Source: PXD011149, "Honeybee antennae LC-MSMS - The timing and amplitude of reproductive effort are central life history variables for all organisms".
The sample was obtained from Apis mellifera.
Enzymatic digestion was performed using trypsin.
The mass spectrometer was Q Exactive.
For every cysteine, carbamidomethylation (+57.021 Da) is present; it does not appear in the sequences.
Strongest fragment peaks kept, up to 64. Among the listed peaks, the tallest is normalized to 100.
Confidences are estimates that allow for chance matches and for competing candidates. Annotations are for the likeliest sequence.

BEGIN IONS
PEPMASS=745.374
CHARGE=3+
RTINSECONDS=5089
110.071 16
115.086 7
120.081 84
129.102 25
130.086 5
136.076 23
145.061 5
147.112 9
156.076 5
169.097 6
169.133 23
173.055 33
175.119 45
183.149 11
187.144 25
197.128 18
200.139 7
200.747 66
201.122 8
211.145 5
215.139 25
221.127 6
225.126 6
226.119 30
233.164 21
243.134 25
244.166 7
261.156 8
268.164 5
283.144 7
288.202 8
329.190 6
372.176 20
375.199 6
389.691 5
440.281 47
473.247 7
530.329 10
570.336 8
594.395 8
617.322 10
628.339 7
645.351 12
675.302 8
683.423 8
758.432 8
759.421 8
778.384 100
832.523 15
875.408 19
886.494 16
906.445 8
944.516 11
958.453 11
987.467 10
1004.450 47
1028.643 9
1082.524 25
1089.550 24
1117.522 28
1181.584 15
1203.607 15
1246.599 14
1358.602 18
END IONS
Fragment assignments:
175.119  y1 +R
778.384  y6
389.691  y6^2+
906.445  y7 +Q
987.467  y15^2+
261.156  b2 +FL
1082.524  b8
1181.584  b9 +V
233.164  a2
375.199  int. VFQ
120.081  immonium F
136.076  immonium Y
Putative peptide: FLFYRPEEVFQPQTYNR
Posterior probability: 90%
Other candidates: nothing close
Modifications: none; Formula: C106H148N26O28; Monoisotopic mass: 2233.0956 Da; Intensity explained: 31%; Measured neutral mass: 2233.100 Da; Stretches of unproven order: F1-L2, F3-E8, P12-N16